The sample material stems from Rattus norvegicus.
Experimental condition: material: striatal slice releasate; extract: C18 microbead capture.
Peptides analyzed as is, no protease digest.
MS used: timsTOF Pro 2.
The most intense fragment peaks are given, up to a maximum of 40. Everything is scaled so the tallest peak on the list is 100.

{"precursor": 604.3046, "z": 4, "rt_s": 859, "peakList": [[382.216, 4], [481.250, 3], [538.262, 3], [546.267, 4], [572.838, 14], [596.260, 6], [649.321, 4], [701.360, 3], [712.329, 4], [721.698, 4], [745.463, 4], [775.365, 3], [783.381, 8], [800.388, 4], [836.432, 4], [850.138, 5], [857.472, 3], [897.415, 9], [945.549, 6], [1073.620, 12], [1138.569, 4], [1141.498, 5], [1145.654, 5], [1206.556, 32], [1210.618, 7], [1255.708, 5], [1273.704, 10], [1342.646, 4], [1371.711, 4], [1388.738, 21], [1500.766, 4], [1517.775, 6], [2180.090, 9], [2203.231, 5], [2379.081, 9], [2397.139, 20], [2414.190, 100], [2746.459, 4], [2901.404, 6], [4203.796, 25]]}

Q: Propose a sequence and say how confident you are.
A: SFFRSSANEDEAKAETIRSLR
Chance of being right: 99%
Other possibilities: none in contention

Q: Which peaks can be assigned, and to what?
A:
382.216 → y10(3+)
538.262 → b4
572.838 → y10(2+)
712.329 → b6
745.463 → y6
783.381 → b7
857.472 → y7-NH3
897.415 → b8
945.549 → y8
1073.620 → y9
1141.498 → b10
1255.708 → y11-H2O
1273.704 → y11
1371.711 → y12-NH3
1388.738 → y12
1500.766 → y13-NH3
1517.775 → y13
2180.090 → y19
2414.190 → precursor

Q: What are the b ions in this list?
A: b4, b6, b7, b8 and b10.

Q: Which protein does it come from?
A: Synapsin-2 (Syn2, Q63537), residues 557 to 577.